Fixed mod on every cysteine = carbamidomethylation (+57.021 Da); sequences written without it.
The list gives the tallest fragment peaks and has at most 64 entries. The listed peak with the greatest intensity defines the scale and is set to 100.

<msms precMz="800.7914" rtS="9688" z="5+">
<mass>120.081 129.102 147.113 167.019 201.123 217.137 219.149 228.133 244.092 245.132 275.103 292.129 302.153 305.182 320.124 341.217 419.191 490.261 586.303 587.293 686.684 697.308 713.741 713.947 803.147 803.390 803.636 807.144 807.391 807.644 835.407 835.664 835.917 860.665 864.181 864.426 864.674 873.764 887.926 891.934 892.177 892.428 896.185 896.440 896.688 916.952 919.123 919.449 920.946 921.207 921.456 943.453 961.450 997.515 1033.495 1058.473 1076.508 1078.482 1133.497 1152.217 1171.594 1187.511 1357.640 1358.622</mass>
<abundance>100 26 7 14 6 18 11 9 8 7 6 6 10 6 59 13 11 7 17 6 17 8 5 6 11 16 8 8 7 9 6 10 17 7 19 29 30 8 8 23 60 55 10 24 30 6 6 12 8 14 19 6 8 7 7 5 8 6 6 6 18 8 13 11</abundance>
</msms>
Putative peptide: DGFVQDIQNDIHASSSLN(deam)GRSTEEVKPIDENLGQTGK
Confidence in the match: uncertain, 40%
Close rivals: DGFVQDIQNDIHASSSLNGRSTEEVKPIDENLGQTGK as its M+1 isotope, outside chance, 25%; DGFVQDIQN(deam)DIHASSSLNGRSTEEVKPIDENLGQTGK, outside chance, 10%; DGFVQDIQ(deam)NDIHASSSLNGRSTEEVKPIDENLGQTGK, outside chance, 5%; another sequence or form, outside chance, 20%
Protein match: Acyl-CoA-binding domain-containing protein 5 (ACBD5, Q5T8D3)
Species: Homo sapiens
Precursor neutral mass: 3998.921 Da
Assigned peaks for the first candidate: 120.08 [immonium F], 129.10 [y(1)-H2O], 147.11 [y(1)], 292.13 [a(3)], 305.18 [y(3)], 320.12 [b(3)], 419.19 [b(4)], 490.26 [y(5)], 586.30 [y(11)++], 686.68 [y(19)+++], 919.12 [y(26)+++], 919.45 [y(26)+++ iso1], 943.45 [y(9)-H2O], 961.45 [y(9)], 1171.59 [y(11)]

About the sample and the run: Sample source (organism): Homo sapiens. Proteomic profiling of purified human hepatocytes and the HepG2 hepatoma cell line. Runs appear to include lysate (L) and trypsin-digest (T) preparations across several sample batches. The sample: method: Q Exactive, LC-MS/MS. The digest was prepared with trypsin. The technique used to fragment the peptides was HCD.